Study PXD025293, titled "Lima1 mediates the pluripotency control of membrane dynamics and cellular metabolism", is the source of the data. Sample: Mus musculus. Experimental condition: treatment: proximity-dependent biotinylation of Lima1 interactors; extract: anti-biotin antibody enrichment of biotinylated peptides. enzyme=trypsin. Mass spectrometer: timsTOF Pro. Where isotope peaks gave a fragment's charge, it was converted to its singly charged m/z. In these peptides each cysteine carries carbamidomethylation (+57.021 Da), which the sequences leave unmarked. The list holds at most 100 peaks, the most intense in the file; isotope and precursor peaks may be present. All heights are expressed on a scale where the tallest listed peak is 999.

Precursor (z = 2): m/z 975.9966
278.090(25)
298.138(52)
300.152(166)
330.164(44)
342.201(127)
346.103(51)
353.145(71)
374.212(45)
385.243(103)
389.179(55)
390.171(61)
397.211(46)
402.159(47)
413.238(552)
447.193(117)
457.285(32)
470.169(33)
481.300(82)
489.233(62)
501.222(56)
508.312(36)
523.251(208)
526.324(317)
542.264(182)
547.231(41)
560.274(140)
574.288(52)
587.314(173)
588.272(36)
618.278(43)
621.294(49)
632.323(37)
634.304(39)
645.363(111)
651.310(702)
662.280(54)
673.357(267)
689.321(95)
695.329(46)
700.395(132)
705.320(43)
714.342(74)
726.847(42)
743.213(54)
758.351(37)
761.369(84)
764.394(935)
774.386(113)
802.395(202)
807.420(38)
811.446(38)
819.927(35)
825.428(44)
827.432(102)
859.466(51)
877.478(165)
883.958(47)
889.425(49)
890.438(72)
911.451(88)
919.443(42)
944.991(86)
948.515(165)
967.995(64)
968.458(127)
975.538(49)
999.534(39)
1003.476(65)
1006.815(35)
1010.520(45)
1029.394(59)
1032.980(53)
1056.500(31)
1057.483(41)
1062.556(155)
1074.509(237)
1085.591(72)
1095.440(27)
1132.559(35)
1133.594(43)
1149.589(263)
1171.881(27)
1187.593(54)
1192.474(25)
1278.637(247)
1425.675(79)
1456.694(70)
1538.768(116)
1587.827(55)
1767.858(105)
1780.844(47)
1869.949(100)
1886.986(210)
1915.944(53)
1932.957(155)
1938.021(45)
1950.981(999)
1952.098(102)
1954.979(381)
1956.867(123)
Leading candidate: ALDLLM[Oxidation]ESNAIIQSM[Oxidation]AAK, confident
Mods: oxidation on M6 and oxidation on M15
Theoretical neutral mass: 1949.9802 Da
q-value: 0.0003
Source protein: 2-amino-3-ketobutyrate coenzyme A ligase, mitochondrial (Gcat, O88986)
Residues: 306-323
Order taken from the database: A1-D3, S14-K18
Fragment matches:
300.152	b3
342.201	int LDL
374.212	int LLM[Oxidation]
385.243	a4
402.159	int ESNA
413.238	b4
489.233	int DLLM[Oxidation]
508.312	b5-H2O
523.251	y5
526.324	b5
587.314	y6-CH4SO
645.363	a6
651.310	y6
673.357	b6
700.395	y7-CH4SO
761.369	y14-NH3^2
764.394	y7
802.395	b7
825.428	b8-CH4SO
859.466	y8-H2O
877.478	y8
889.425	b8
948.515	y9
1003.476	b9
1056.500	b10-H2O
1057.483	b10-NH3
1062.556	y10
1074.509	b10
1085.591	y11-CH4SO
1132.559	y11-NH3
1149.589	y11
1187.593	b11
1278.637	y12
1425.675	y13
1587.827	y15-CH4SO
1950.981	p